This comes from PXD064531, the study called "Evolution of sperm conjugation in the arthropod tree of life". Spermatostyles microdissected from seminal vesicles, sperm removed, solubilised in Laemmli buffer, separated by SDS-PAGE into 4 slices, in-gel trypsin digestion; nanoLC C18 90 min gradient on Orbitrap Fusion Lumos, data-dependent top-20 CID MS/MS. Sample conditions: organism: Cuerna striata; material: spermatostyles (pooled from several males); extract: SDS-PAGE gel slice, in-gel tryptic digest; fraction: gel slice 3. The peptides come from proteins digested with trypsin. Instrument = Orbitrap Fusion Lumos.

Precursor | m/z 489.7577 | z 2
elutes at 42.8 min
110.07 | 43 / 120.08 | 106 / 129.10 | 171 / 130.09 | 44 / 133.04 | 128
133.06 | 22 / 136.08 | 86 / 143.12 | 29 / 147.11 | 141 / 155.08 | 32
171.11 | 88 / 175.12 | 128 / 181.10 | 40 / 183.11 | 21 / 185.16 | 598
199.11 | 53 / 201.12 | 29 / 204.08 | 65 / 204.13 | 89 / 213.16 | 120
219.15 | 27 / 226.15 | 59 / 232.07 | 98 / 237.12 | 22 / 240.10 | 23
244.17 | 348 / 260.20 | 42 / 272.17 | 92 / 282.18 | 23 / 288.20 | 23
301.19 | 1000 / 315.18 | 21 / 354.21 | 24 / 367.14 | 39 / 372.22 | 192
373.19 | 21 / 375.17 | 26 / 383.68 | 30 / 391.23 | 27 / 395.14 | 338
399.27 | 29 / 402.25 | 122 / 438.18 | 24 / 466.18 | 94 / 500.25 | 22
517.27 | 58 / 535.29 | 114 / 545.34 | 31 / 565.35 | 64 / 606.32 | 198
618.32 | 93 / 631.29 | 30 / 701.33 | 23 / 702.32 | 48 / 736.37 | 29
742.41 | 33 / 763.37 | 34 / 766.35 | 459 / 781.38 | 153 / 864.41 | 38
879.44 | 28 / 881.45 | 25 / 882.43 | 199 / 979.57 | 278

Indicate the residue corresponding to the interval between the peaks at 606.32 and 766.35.
Difference 160.03, in line with cysteine (C) with carbamidomethylation (residue mass 160.03).

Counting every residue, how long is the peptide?
Its length is 9 residues.

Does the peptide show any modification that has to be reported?
Yes, it carries carbamidomethylation on C3.

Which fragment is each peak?
129.10 = y1-H2O; 130.09 = y1-NH3; 133.04 = C(cam) immonium; 136.08 = Y immonium; 147.11 = y1; 155.08 = int(PG); 185.16 = a2; 204.08 = int(C[Carbamidomethyl]A-CO); 204.13 = y2; 213.16 = b2; 232.07 = int(C[Carbamidomethyl]A); 301.19 = y3; 354.21 = y4-H2O; 372.22 = y4; 373.19 = b3; 375.17 = y7-NH3++; 383.68 = y7++; 395.14 = int(C[Carbamidomethyl]AY); 466.18 = int(C[Carbamidomethyl]AYA); 535.29 = y5; 606.32 = y6; 766.35 = y7; 879.44 = y8

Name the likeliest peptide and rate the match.
VIC[Carbamidomethyl]AYAPGK
Probability correct: 99%

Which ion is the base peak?
That peak, m/z 301.19, is y3: the last 3 residues (PGK), charge 1+.

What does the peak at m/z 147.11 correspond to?
The peak at m/z 147.11 is y1: the last residue (K), charge 1+.